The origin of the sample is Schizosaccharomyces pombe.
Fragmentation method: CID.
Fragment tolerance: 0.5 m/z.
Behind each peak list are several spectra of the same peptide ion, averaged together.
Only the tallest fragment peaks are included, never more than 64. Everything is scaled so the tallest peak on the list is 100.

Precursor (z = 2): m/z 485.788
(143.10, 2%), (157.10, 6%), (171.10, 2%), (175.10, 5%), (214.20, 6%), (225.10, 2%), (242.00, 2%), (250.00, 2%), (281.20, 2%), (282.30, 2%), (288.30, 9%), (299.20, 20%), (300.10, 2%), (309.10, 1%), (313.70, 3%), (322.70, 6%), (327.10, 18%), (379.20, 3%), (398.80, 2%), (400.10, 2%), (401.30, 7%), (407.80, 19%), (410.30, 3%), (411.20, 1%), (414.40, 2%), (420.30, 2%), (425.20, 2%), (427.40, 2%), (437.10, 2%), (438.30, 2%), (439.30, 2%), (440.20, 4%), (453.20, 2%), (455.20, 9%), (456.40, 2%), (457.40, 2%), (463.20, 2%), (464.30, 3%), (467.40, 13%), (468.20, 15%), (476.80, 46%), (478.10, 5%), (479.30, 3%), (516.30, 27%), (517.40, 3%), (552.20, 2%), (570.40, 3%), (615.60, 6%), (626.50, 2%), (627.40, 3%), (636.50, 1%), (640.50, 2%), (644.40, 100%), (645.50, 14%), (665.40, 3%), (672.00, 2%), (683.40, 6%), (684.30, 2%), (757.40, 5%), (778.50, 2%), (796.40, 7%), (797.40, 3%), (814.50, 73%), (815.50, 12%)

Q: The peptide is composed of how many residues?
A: 9 residues long.

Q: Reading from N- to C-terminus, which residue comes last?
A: R = arginine.

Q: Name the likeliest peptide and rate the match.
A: {"GVGIQDILR": "secure, 99%"}

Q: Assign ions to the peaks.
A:
175.10	y1+
214.20	b3+
288.30	y2+
299.20	a4+
322.70	y5++
327.10	b4+
379.20	y6++
401.30	y3+
407.80	y7++
438.30	b5-NH3+
455.20	b5+
456.40	b5+ isotope
457.40	y8++
476.80	prec-H2O++
516.30	y4+
517.40	y4+ isotope
570.40	b6+
627.40	y5-NH3+
644.40	y5+
645.50	y5+ isotope
665.40	b7-H2O+
683.40	b7+
684.30	b7+ isotope
757.40	y6+
814.50	y7+
815.50	y7+ isotope